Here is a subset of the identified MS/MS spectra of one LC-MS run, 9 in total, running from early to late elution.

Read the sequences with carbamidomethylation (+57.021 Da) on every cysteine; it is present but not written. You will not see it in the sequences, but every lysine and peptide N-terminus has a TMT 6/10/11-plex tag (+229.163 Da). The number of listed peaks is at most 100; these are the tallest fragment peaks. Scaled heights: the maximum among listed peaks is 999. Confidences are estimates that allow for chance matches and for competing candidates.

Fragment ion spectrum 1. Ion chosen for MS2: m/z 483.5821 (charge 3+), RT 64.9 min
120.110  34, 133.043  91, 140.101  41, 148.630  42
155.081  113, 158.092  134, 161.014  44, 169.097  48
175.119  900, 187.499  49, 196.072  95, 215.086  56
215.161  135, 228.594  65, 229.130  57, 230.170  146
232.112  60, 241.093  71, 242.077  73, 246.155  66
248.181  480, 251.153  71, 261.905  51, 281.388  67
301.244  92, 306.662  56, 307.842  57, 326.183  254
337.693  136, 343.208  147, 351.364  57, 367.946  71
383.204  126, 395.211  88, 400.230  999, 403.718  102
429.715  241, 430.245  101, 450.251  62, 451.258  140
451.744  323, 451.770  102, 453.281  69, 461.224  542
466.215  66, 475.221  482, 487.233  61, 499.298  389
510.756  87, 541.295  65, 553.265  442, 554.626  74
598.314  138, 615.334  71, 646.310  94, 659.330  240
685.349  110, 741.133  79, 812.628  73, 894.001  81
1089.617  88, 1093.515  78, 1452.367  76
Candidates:
- RDGGSSCVGPAR selected as M+1 (confidence 99%)
Mods: only the fixed ones
Taxon: Homo sapiens
Fragment matches:
400.230: y4
175.119: y1
475.221: b7²⁺
553.265: b9²⁺
499.298: y5
326.183: y3-NH3
659.330: y6
343.208: y3
230.170: tag ion
598.314: b4-NH3
158.092: y1-NH3
383.204: y4-NH3
155.081: internal-GP
685.349: b5-NH3
133.043: immonium C(cam)
251.153: b2²⁺
246.155: y2
466.215: b7-H2O²⁺
541.295: b3-NH3
229.130: y2-NH3
169.097: internal-PA

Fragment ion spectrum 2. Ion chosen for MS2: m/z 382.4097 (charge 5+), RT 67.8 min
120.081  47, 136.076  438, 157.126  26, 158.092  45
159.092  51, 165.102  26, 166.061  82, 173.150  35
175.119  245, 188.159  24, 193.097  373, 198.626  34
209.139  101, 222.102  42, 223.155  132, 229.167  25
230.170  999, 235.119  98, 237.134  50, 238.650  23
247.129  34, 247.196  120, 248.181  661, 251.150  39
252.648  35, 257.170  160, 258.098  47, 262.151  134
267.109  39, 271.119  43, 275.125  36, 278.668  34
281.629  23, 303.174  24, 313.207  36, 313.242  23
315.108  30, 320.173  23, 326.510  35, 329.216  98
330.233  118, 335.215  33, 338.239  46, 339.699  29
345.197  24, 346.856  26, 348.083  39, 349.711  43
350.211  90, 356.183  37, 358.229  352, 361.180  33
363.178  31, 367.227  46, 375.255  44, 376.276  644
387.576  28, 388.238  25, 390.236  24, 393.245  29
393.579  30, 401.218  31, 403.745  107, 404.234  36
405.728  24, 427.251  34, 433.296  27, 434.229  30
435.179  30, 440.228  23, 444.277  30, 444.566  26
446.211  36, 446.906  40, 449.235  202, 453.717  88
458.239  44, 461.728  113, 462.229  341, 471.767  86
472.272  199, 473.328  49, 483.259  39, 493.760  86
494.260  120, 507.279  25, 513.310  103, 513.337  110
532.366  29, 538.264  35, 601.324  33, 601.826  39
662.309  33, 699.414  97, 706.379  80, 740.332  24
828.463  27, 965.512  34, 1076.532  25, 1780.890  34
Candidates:
- QNPHHVHEWHK selected as M+1 (confidence 99%)
Mods: only the fixed ones
Taxon: Homo sapiens
Fragment matches:
230.170: tag ion
376.276: y1
358.229: b1
472.272: b2
257.170: y2²⁺
330.233: a1
513.337: y2
699.414: y3
350.211: y3²⁺
706.379: b4
159.092: immonium W
446.906: y8³⁺
601.826: y7²⁺ 13C
483.259: y5²⁺
965.512: y5
601.324: y7²⁺
401.218: y7³⁺
444.277: a2
828.463: y4
405.728: y4-H2O²⁺

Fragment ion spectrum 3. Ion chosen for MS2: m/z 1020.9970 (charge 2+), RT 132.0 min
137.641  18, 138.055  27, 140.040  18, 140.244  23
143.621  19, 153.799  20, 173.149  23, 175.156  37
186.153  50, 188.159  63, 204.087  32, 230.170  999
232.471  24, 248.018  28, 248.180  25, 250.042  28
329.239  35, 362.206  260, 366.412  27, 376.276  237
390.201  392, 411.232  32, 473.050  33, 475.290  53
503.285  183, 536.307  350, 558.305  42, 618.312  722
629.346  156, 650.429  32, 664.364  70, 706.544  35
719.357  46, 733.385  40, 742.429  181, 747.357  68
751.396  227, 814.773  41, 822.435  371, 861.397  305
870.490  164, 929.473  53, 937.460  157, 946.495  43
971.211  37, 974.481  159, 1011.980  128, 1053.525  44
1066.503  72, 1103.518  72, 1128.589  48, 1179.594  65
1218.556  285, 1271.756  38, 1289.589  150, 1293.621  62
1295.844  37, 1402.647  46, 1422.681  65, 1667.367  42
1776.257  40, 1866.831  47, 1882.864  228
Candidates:
- CLDENLEDASQCK selected as M+1 (confidence 99%)
Mods: only the fixed ones
Taxon: Homo sapiens
Fragment matches:
230.170: tag ion
618.312: b3
390.201: b1
822.435: y5
536.307: y2
861.397: b5
1218.556: b8
362.206: a1
376.276: y1
751.396: y4
503.285: b2
974.481: b6
937.460: y6
1289.589: b9
1011.980: precursor-NH3²⁺
1066.503: y7
1103.518: b7
664.364: y3
747.357: b4
1179.594: y8
1422.681: y10
1293.621: y9
475.290: a2
719.357: a4
733.385: y4-H2O

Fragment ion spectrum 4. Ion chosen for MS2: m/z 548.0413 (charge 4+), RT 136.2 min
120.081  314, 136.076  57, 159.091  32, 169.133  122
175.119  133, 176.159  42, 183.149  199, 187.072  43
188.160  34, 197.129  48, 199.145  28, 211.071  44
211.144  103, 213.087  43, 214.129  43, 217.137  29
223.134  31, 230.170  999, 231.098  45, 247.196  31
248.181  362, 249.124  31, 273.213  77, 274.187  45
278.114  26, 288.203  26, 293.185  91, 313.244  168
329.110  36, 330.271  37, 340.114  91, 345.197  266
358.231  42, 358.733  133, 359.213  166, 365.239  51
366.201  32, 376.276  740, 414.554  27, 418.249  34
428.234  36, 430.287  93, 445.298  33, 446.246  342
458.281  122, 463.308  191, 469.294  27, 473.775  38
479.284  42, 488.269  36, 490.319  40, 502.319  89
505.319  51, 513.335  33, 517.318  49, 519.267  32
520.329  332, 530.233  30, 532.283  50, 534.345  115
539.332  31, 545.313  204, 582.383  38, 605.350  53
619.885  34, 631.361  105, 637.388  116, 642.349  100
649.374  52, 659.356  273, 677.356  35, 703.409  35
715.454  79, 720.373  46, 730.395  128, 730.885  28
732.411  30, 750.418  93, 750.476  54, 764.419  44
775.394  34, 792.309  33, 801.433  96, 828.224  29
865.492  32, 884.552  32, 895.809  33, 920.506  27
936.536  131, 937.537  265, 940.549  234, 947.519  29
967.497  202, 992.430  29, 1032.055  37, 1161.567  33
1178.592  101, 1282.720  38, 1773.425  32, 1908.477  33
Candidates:
- ESVNAAFEM(ox)TLTEGSK selected as M+1 (confidence 90%)
Mods: oxidation on M9
Taxon: Homo sapiens
Fragment matches:
230.170: tag ion
376.276: y1
446.246: b2
520.329: y3
120.081: immonium F
659.356: b4
545.313: b3
463.308: y2
359.213: b1
730.395: b5
631.361: y4-H2O
801.433: b6
750.418: y5
502.319: y3-H2O
649.374: y4
517.318: a3
473.775: y7-H2O²⁺
428.234: b2-H2O
418.249: a2
445.298: y2-H2O
732.411: y5-H2O
947.519: y7-NH3

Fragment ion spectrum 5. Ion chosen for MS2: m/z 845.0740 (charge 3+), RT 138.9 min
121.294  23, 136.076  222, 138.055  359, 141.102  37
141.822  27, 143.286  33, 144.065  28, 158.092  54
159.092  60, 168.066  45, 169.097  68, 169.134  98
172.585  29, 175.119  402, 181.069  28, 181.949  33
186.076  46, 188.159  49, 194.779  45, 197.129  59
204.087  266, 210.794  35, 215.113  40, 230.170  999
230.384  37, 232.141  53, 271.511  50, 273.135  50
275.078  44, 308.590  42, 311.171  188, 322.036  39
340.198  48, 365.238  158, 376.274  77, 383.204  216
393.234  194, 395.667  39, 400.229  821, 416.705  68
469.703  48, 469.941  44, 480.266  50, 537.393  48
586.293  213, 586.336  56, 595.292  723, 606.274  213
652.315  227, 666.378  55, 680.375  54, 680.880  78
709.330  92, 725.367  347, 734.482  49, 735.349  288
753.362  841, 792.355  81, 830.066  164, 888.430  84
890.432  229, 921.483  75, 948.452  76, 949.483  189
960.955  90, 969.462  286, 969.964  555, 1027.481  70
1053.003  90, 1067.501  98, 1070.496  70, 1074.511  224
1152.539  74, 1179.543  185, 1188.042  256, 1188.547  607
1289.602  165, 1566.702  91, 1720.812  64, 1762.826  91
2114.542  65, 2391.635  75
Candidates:
- YSDGTPVNYTNWYRGEPAGR selected as M+1 (confidence 99%)
Mods: only the fixed ones
Fragment matches:
230.170: tag ion
753.362: b5
400.229: y4
595.292: b3
1188.547: y10-NH3
969.964: y17²⁺ 13C
175.119: y1
725.367: y7-NH3
735.349: y12²⁺
969.462: y17²⁺
890.432: y15²⁺
652.315: b4
1074.511: y9-NH3
136.076: immonium Y
383.204: y4-NH3
586.293: y6
393.234: b1
949.483: b7
311.171: internal-PVN
1179.543: b19²⁺
1289.602: y11-NH3
365.238: a1
169.134: internal-PV-CO
1566.702: y13-NH3
1762.826: y15-NH3
960.955: y17-NH3²⁺
888.430: y8-NH3
921.483: a7
1070.496: y19²⁺
169.097: internal-PA
159.092: immonium W
197.129: internal-PV
158.092: y1-NH3
232.141: y2
480.266: b2
215.113: y2-NH3
141.102: internal-PA-CO

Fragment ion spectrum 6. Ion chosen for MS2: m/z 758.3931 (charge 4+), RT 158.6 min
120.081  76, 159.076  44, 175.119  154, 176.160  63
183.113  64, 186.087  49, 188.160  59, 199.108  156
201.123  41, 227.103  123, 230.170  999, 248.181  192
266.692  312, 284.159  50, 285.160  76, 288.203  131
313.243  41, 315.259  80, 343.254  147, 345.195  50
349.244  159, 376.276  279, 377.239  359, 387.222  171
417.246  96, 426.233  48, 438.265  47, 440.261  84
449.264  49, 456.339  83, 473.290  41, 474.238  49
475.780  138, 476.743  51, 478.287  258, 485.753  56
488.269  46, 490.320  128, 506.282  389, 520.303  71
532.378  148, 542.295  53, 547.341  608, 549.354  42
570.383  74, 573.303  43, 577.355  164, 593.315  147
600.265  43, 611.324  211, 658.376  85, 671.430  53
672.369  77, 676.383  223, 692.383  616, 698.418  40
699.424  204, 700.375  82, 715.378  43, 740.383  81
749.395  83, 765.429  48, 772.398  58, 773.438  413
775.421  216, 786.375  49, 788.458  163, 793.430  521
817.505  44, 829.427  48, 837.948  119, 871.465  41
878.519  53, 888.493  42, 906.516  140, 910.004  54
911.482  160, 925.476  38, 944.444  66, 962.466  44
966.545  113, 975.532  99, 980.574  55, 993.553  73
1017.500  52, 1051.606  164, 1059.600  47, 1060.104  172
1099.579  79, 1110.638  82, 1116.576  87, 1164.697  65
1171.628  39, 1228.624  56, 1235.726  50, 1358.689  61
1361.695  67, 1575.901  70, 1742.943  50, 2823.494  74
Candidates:
- FTVDTISAGQGDVM(ox)VFVEDPEGNK selected as M+1 (confidence 90%)
Mods: oxidation on M14
Taxon: Homo sapiens
Fragment matches:
230.170: tag ion
692.383: b4
547.341: y3
793.430: b5
773.438: y5
377.239: b1
376.276: y1
478.287: b2
676.383: y4
775.421: b5-H2O
387.222: y5²⁺
577.355: b3
349.244: a1
906.516: b6
490.320: y2
975.532: b7-H2O
1116.576: y8
658.376: y4-H2O
120.081: immonium F
993.553: b7
878.519: a6
1017.500: y7
473.290: y2-NH3

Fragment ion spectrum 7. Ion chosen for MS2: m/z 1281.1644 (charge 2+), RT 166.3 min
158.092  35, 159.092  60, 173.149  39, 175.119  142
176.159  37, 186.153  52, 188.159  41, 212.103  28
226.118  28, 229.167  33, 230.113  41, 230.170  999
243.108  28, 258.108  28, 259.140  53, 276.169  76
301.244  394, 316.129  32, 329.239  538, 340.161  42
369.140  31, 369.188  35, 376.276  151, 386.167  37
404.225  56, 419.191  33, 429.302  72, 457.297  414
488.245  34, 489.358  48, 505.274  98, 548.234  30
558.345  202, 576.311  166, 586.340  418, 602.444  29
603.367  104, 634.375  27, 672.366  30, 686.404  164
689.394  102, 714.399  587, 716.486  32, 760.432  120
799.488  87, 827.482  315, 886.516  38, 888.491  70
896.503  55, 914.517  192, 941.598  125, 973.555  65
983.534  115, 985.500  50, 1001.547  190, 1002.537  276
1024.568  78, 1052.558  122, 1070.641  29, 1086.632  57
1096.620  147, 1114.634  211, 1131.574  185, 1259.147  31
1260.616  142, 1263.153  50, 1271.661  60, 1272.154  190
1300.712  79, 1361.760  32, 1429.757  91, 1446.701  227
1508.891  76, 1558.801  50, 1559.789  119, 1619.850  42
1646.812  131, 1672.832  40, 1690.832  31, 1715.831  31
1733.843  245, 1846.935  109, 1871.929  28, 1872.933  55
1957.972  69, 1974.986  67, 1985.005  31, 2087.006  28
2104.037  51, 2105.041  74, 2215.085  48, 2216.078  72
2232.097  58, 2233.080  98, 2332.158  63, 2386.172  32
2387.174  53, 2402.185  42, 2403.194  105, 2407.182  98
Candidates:
- VQEQLSSLWEENQALATQTR selected as M+1 (confidence 99%)
Mods: only the fixed ones
Taxon: Homo sapiens
Fragment matches:
230.170: tag ion
714.399: b4
329.239: b1
586.340: b3
457.297: b2
301.244: a1
827.482: b5
1002.537: y9
1733.843: y15
1446.701: y12
1114.634: b8
558.345: a3
914.517: b6
1272.154: precursor-NH3²⁺
1001.547: b7
1131.574: y10
576.311: y5
686.404: a4
1096.620: b8-H2O
175.119: y1
1260.616: y11
1646.812: y14
760.432: y7
1559.789: y13
983.534: b7-H2O
1846.935: y16
689.394: y6
505.274: y4
1429.757: b10
799.488: a5
1300.712: b9
276.169: y2
2105.041: y18 13C
2216.078: y19-NH3 13C
429.302: a2
888.491: y8
1957.972: y17-NH3
1974.986: y17
973.555: a7
1271.661: precursor-H2O²⁺
159.092: immonium W
2232.097: y19
1086.632: a8
404.225: y3
1872.933: b14 13C
896.503: b6-H2O
259.140: y2-NH3
2104.037: y18
1558.801: b11
985.500: y9-NH3
2215.085: y19-NH3
230.113: internal-TQ
1672.832: b12
886.516: a6
386.167: internal-QEQ
158.092: y1-NH3
488.245: y4-NH3
316.129: internal-WE
1985.005: b15
1715.831: y15-H2O
672.366: y6-NH3
258.108: internal-QE
2087.006: y18-NH3
212.103: internal-TQ-H2O
243.108: internal-NQ
1871.929: b14

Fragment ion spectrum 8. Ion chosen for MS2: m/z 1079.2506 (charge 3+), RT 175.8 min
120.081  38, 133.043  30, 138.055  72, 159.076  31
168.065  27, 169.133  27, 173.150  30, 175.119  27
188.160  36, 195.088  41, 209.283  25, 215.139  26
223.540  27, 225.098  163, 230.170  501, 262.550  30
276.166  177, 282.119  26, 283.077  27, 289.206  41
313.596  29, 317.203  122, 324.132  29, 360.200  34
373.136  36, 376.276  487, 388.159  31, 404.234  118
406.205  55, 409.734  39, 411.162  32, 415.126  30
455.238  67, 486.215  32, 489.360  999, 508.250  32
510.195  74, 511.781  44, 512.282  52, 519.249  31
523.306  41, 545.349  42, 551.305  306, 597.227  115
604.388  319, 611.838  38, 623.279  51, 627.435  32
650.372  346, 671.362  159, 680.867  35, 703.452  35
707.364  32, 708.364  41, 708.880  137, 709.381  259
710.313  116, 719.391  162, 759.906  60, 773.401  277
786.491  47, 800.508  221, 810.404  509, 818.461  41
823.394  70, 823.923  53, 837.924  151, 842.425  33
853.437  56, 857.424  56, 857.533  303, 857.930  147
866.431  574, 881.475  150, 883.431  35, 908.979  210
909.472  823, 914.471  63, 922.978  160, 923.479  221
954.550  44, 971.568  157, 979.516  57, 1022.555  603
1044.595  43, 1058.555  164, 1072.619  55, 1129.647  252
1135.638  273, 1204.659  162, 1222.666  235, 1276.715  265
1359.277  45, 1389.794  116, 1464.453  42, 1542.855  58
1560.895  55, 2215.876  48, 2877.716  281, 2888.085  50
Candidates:
- SSFVCVLLSHGEEGIIFGTNGPVDLK selected as M+2 (confidence 99%)
Mods: only the fixed ones
Taxon: Homo sapiens
Fragment matches:
489.360: y2
909.472: b6
1022.555: b7
866.431: b14²⁺
810.404: b5
230.170: tag ion
376.276: y1
650.372: b4
604.388: y3
551.305: b3
857.533: y6
773.401: b12²⁺
1135.638: b8
1276.715: y10
709.381: b11²⁺ 13C
1129.647: y9
1222.666: b9
800.508: y5
923.479: b15²⁺ 13C
225.098: internal-SH
1204.659: b9-H2O
922.978: b15²⁺
671.362: b10-H2O²⁺
971.568: y7
837.924: b13²⁺
881.475: a6
857.930: b14-H2O²⁺ 13C
708.880: b11²⁺
317.203: b1
404.234: b2
1389.794: y11
979.516: b16²⁺
857.424: b14-H2O²⁺
1072.619: y8
954.550: y7-NH3
289.206: a1
523.306: a3
195.088: internal-HG
120.081: immonium F
373.136: internal-GEEG
703.452: y4
411.162: internal-SHGE
159.076: internal-GT
133.043: immonium C(cam)
324.132: internal-HGE
282.119: internal-SHG

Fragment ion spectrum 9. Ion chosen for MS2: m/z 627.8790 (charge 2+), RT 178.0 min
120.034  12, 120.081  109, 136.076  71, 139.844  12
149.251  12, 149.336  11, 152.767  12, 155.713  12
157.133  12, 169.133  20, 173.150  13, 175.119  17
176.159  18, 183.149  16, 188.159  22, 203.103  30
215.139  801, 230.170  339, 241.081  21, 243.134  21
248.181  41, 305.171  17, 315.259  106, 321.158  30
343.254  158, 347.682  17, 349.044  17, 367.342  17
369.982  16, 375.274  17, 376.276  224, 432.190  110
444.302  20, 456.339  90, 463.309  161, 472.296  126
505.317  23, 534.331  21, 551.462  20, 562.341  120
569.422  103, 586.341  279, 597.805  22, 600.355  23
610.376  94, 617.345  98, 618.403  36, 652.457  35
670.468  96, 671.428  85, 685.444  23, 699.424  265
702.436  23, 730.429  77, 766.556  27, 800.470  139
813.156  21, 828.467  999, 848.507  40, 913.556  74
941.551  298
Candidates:
- IENLELVPV (confidence 99%)
Mods: only the fixed ones
Precursor mass error: +0.0 ppm
Fragment matches:
828.467: b5
215.139: y2
230.170: tag ion
941.551: b6
586.341: b3
699.424: b4
343.254: b1
800.470: a5
472.296: b2
315.259: a1
671.428: a4
913.556: a6
243.134: internal-LE
444.302: a2

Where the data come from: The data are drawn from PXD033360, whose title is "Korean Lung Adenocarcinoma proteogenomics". Source organism: Homo sapiens. Recorded for this sample: material: lung tissue; clinical group: never-smoker lung adenocarcinoma without EGFR or ALK alteration; extract: tryptic peptides, high-pH reversed-phase fraction, global proteome; fraction: 14. Digestion enzyme: trypsin. The mass spectrometer used was Q Exactive, with HCD as the fragmentation method.